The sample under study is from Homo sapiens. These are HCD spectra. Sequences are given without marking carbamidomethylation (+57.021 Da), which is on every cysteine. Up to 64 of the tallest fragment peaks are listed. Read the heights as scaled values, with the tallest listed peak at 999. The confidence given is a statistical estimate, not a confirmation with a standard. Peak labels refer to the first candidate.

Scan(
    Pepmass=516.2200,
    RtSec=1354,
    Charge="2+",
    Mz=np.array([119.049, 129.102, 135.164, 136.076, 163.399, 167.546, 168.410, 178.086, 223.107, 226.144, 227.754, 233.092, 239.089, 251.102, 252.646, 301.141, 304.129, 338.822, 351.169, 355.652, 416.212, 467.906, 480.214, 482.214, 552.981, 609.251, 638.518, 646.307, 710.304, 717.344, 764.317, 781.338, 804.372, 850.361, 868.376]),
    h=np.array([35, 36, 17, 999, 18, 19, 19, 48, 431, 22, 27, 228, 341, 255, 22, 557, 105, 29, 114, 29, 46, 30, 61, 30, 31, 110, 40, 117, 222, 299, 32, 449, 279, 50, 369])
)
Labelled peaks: [(129.102, "y1-18"), (136.076, "immonium Y"), (223.107, "a2"), (233.092, "b2-18"), (251.102, "b2"), (304.129, "b3-18"), (351.169, "y3"), (355.652, "y6(2+)"), (416.212, "y4-64"), (480.214, "y4"), (609.251, "y5"), (646.307, "y6-64"), (710.304, "y6"), (717.344, "y7-64"), (764.317, "y7-17"), (781.338, "y7"), (804.372, "y8-64"), (850.361, "y8-18"), (868.376, "y8")]
Candidate sequences:
1. YSATEEGM[Oxidation]K	0.99
Formula: C42H66N10O18S
Theoretical neutral mass: 1030.4277 Da
Error: -2.2 ppm
Intensity explained: 77%
Species: Homo sapiens
Stretches of unproven order: G7-K9